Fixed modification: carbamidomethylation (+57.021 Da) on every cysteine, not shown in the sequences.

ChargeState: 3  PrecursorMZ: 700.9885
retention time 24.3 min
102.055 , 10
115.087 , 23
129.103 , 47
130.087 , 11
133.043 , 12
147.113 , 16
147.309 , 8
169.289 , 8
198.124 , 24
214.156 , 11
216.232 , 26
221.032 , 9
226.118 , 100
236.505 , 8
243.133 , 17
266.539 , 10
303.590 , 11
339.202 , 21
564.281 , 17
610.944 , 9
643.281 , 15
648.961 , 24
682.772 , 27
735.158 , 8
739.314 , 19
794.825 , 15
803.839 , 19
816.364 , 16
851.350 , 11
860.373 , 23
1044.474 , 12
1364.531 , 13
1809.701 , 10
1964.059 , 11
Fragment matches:
y1	147.113
y5	564.281
y7	816.364
y9	1044.474
y11	1364.531
y11^2+	682.772
y12^2+	739.314
y13^2+	803.839
y14^2+	860.373
y16^3+	648.961
y1-17	130.087
y13-18^2+	794.825
a2	129.103
int. PQI	339.202
immonium E	102.055
immonium C(cam)	133.043
Candidates, best first: {"GVPQIEICCEVDHSGCLK": "90%"}
Modifications: only the fixed ones
Elemental formula: C86H141N25O30S3
Calculated monoisotopic mass: 2099.9438 Da
Precursor mass error: -0.1 ppm
Bond coverage: 9 of 17
Protein match: Hsp70-like protein (H312_02450, A0A059EYP3)

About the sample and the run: Source species: Anncaliia algerae. Recorded for this sample: material: purified polar tubes from germinated spores; extract: sequential extract: 2.5% SDS, then 2.5% SDS with 100 mM DTT. The peptides come from proteins digested with trypsin. MS instrument: Q Exactive HF | fragmentation: HCD.